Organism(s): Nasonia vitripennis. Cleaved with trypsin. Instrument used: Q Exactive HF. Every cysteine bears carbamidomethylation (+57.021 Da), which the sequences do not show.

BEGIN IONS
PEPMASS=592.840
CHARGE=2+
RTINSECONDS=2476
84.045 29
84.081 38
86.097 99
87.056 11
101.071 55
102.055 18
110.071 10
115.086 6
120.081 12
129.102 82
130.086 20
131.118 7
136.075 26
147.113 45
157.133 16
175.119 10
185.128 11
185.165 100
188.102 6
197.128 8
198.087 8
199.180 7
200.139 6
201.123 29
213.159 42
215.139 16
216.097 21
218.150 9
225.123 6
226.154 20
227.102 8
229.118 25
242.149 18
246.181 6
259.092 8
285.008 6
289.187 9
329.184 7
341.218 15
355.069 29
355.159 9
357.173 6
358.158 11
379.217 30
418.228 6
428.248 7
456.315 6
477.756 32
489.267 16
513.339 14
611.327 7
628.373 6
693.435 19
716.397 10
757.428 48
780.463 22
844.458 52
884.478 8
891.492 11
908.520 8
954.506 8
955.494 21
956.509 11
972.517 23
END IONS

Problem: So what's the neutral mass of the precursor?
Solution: (m/z − 1.00728) × 2 = 1183.665 Da.

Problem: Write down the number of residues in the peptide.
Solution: It contains 11 residues.

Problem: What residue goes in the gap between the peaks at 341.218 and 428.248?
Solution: Spacing 87.030 -> serine (S), residue mass 87.032.

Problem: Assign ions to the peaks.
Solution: 185.165 a2 | 86.097 immonium L/I | 129.102 y1-H2O | 101.071 immonium Q | 844.458 y8 | 757.428 y7 | 147.113 y1 | 213.159 b2 | 84.081 immonium K-NH3 | 477.756 y9-H2O++ | 379.217 y7++ | 84.045 immonium Q-NH3 | 972.517 y9 | 780.463 y8-CH4SO | 955.494 y9-NH3 | 216.097 int. QS | 130.086 y1-NH3 | 242.149 int. LQ | 341.218 b3 | 513.339 y5 | 198.087 int. QS-H2O | 908.520 y9-CH4SO | 954.506 y9-H2O | 329.184 int. LQS | 428.248 b4 | 188.102 int. QS-CO | 456.315 y4 | 246.181 y2

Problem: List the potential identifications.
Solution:
1. VLQSPM[Oxidation]GPLVK (very strong)

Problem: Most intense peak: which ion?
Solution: The ion a2 gives the peak at m/z 185.165; it corresponds to the first 2 residues (VL), charge 1+, minus CO.

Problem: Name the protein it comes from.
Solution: Asparagine--tRNA ligase, cytoplasmic (100117945, A0A7M7Q0Y8), residues 372 to 382.

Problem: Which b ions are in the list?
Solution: b2, b3 and b4.

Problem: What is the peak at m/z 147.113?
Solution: The ion y1 accounts for m/z 147.113: the last residue (K), charge 1+.